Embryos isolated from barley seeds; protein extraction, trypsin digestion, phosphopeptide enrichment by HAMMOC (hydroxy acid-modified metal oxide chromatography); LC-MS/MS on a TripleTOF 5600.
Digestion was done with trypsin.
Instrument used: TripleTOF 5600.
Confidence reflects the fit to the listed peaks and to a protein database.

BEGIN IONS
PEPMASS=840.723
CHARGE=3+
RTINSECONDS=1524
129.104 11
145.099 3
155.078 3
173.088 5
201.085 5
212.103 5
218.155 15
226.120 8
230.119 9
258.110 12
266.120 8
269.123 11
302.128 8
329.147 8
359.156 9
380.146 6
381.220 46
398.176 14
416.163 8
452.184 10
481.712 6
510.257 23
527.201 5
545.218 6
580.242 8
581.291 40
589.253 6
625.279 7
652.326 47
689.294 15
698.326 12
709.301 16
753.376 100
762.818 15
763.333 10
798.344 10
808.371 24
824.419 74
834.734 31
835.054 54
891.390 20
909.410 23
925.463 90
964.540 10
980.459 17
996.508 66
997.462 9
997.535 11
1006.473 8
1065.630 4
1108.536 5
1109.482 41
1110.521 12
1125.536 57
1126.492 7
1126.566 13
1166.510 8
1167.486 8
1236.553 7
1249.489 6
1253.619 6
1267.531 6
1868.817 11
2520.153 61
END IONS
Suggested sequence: DAGAHGAQ[+0.9840]VTAEGTQEATATAAEYAK (95%)
Mods: deamidation on Q8 | Formula: C104H162N30O43 | Calculated mass: 2519.1412 Da | Neutral mass: 2519.147 Da
Annotated peaks:
* 201.085 = int AQ[+0.9840]
* 258.110 = int QE
* 329.147 = int QEA
* 359.156 = int TQE
* 381.220 = y3
* 452.184 = b5
* 481.712 = b11-H2O++
* 510.257 = y4
* 580.242 = b7
* 581.291 = y5
* 625.279 = b14-H2O++
* 652.326 = y6
* 689.294 = b15-H2O++
* 709.301 = b8
* 753.376 = y7
* 762.818 = b16++
* 798.344 = b17++
* 808.371 = b9
* 824.419 = y8
* 835.054 = precursor-NH3+++
* 891.390 = b10-H2O
* 909.410 = b10
* 925.463 = y9
* 980.459 = b11
* 996.508 = y10
* 997.462 = y20-H2O++
* 1006.473 = y20++
* 1108.536 = y11-NH3
* 1109.482 = b12
* 1125.536 = y11
* 1166.510 = b13
* 1236.553 = y12-NH3
* 1253.619 = y12
* 1267.531 = b14
* 1868.817 = b20
* 2520.153 = precursor